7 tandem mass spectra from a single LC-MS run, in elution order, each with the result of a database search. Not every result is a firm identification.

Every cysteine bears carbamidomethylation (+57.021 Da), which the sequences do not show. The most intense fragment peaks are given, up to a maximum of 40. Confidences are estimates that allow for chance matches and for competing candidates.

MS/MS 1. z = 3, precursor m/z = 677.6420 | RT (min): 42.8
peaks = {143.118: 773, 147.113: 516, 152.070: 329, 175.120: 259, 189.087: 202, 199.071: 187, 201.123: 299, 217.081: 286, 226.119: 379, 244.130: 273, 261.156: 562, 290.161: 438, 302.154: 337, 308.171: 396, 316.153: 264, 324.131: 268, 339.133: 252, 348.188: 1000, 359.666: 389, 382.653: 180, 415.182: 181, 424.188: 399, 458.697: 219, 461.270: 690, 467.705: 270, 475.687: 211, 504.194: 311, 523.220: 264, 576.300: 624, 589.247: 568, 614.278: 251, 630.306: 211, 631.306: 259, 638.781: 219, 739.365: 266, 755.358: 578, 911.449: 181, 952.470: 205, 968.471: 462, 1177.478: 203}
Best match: no peptide assigned

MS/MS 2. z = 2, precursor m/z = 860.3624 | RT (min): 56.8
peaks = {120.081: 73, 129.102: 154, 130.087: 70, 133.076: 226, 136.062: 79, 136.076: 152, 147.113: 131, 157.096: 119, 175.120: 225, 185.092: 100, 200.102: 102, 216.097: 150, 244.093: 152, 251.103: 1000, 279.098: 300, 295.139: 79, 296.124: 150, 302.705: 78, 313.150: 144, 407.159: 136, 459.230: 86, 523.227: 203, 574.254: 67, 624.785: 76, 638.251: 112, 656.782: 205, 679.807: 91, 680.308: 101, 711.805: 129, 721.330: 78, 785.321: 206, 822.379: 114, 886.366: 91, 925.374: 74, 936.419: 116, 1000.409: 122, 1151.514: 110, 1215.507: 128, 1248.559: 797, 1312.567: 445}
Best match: DYQPSQNTFDM(+15.99)NSR picked at isotope +1
ID confidence: 99%
Theoretical neutral mass: 1717.7002 Da
Matched intensity: 75%
Backbone bonds with an ion: 9 of 13
Source protein: Splicing factor U2AF 65 kDa subunit (uaf-1, P90978)
Position in protein: 266-279
Fragment annotation: 251.103: a2 | 1248.559: y11-CH4SO | 1312.567: y11 | 279.098: b2 | 175.120: y1 | 785.321: y6 | 656.782: y11++ | 523.227: y4 | 136.076: imm(Y) | 216.097: SQ internal | 313.150: QPS internal | 407.159: b3 | 711.805: y12-H2O++ | 1215.507: y10 | 1000.409: y8 | 157.096: PS-CO internal | 936.419: y8-CH4SO | 638.251: y5 | 185.092: PS internal | 886.366: y7 | 459.230: y4-CH4SO | 295.139: QPS-H2O internal | 624.785: y11-CH4SO++ | 120.081: imm(F) | 574.254: y5-CH4SO

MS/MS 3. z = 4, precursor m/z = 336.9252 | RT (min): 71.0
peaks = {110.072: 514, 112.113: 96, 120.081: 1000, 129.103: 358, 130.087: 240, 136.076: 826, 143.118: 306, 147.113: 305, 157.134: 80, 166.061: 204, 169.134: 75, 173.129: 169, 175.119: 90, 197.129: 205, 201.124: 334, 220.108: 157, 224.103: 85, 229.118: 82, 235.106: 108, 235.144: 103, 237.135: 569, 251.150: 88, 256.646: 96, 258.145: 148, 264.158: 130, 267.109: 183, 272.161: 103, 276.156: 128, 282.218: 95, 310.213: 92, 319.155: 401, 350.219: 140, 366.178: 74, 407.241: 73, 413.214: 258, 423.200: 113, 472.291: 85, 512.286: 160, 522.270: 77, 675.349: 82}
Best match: VHLGDFYVHEK picked at isotope +1
ID confidence: 99%
Theoretical neutral mass: 1342.6670 Da
Matched intensity: 64%
Backbone bonds with an ion: 9 of 10
Source protein: Protein MAK10 homolog (natc-1, O17003)
Position in protein: 234-244
Fragment annotation: 120.081: imm(F) | 136.076: imm(Y) | 237.135: b2 | 110.072: imm(H) | 129.103: y1-H2O | 147.113: y1 | 413.214: y3 | 130.087: y1-NH3 | 267.109: HE internal | 512.286: y4 | 258.145: y2-H2O | 350.219: b3 | 276.156: y2 | 423.200: HLGD internal | 256.646: y4++ | 251.150: HL internal | 675.349: y5 | 522.270: b5 | 366.178: VHE internal | 407.241: b4

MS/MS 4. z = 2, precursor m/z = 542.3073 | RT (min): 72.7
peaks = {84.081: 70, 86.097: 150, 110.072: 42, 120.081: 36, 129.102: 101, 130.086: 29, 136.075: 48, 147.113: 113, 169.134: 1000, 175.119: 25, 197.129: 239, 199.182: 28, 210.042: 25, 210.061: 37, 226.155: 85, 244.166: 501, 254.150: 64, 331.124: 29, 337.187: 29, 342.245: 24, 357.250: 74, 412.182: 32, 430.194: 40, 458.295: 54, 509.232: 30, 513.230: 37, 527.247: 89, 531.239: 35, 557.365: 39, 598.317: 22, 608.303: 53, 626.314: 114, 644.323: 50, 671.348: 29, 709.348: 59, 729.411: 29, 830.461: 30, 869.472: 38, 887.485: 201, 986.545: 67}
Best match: PVGTGDVTLPK
ID confidence: 99%
Theoretical neutral mass: 1082.5972 Da
Matched intensity: 87%
Backbone bonds with an ion: 9 of 10
Source protein: Chromatin target of PRMT1 protein C-terminal domain-containing protein (aly-1, Q17561)
Position in protein: 110-120
Fragment annotation: 169.134: a2 | 244.166: y2 | 197.129: b2 | 887.485: y9 | 86.097: imm(L/I) | 626.314: b7 | 147.113: y1 | 129.102: y1-H2O | 527.247: b6 | 226.155: a3 | 357.250: y3 | 84.081: imm(K-NH3) | 986.545: y10 | 254.150: b3 | 709.348: b8-H2O | 458.295: y4 | 608.303: b7-H2O | 557.365: y5 | 869.472: y9-H2O | 830.461: y8 | 509.232: b6-H2O | 130.086: y1-NH3 | 331.124: GTGD internal | 337.187: b4-H2O | 729.411: y7 | 598.317: a7

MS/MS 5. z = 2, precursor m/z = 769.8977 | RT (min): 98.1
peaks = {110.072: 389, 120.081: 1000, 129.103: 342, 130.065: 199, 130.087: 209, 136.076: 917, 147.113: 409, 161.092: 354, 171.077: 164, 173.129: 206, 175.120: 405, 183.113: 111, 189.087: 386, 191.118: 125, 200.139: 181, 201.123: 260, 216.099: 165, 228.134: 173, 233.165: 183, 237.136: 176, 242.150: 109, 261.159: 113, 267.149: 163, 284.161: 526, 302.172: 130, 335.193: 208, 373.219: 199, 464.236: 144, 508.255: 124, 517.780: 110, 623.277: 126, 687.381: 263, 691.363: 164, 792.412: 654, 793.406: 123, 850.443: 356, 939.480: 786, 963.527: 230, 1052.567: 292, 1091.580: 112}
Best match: FANNQLYSLNPTR picked at isotope +1
ID confidence: 98%
Theoretical neutral mass: 1536.7685 Da
Matched intensity: 34%
Backbone bonds with an ion: 6 of 12
Source protein: Nuclear RNAi defective-3 protein (nrde-3, Q21691)
Position in protein: 578-590
Fragment annotation: 120.081: imm(F) | 136.076: imm(Y) | 175.120: y1 | 850.443: y7 | 687.381: y6 | 963.527: y8 | 335.193: y6-H2O++ | 373.219: y3 | 191.118: a2 | 1091.580: y9

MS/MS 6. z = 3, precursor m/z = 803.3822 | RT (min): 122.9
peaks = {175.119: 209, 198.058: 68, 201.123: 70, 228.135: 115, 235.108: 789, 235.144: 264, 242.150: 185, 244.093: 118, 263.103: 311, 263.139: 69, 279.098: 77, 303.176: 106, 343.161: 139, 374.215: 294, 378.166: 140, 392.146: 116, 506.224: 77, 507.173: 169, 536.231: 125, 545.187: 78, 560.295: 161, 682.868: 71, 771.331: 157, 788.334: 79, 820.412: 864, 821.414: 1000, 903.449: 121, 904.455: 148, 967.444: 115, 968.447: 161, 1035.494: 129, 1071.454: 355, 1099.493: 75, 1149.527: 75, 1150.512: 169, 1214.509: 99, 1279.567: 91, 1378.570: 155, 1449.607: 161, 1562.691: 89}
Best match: unknown

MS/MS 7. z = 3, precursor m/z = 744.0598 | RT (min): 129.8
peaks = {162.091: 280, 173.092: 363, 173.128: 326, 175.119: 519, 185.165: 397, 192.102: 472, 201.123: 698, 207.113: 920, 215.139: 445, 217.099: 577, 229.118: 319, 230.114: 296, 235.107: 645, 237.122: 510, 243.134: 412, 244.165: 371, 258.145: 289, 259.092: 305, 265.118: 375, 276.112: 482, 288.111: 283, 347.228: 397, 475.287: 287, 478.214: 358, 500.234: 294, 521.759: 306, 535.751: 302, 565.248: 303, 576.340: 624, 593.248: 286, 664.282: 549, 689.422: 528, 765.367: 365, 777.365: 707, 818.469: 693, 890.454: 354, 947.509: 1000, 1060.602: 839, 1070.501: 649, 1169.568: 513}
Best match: FSATVNHQNAVIEELTQTVK picked at isotope +1
ID confidence: 99%
Theoretical neutral mass: 2228.1437 Da
Matched intensity: 60%
Backbone bonds with an ion: 10 of 19
Source protein: Cilia- and flagella-associated protein 157 (CELE_Y45G5AM.7, Q95XJ5)
Position in protein: 292-311
Fragment annotation: 947.509: y8 | 207.113: a2 | 1060.602: y9 | 201.123: TV internal | 818.469: y7 | 1070.501: b10 | 235.107: b2 | 576.340: y5 | 217.099: b2-H2O | 689.422: y6 | 1169.568: b11 | 215.139: LT internal | 243.134: IE internal | 347.228: y3 | 173.092: AT internal | 173.128: TV-CO internal | 259.092: EE internal | 535.751: b10++ | 230.114: TQ internal | 500.234: b9++ | 475.287: y4

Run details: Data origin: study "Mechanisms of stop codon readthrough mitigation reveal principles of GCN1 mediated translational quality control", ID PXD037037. Species in the dataset: Caenorhabditis elegans and Homo sapiens. Proteins were digested with trypsin. These are HCD spectra acquired on Q Exactive HF.